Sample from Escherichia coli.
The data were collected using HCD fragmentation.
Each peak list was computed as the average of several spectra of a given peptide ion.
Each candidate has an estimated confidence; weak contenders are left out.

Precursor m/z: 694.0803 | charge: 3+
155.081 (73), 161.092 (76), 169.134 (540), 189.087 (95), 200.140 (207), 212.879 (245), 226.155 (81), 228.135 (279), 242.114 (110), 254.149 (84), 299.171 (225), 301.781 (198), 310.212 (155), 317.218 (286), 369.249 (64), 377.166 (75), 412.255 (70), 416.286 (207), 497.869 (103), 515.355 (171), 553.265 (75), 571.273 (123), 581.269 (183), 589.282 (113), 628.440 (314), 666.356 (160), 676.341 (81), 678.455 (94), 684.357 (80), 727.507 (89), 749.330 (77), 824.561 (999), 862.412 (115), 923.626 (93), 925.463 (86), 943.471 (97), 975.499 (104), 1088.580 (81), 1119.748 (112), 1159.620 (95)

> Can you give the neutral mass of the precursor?
The value is 2079.219 Da, the product of (m/z − 1.00728) and 3.

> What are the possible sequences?
TSAESILTTGPVVPVIVVK(ac)K
Conf.: very strong, 98%
Runners-up: -

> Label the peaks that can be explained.
GP internal (155.081), a2 (161.092), b2 (189.087), b3-H2O (242.114), GPV internal (254.149), PVI internal (310.212), y2 (317.218), VVK(ac) internal (369.249), y3 (416.286), y4 (515.355), b6-H2O (571.273), b6 (589.282), y5 (628.440), PVIVVK(ac) internal (678.455), b7-H2O (684.357), y6 (727.507), y7 (824.561), y8 (923.626), b10-H2O (943.471), y10 (1119.748)

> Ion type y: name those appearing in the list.
y2, y3, y4, y5, y6, y7, y8 and y10.

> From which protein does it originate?
KHG/KDPG aldolase (eda, P0A955), residues 6 to 25.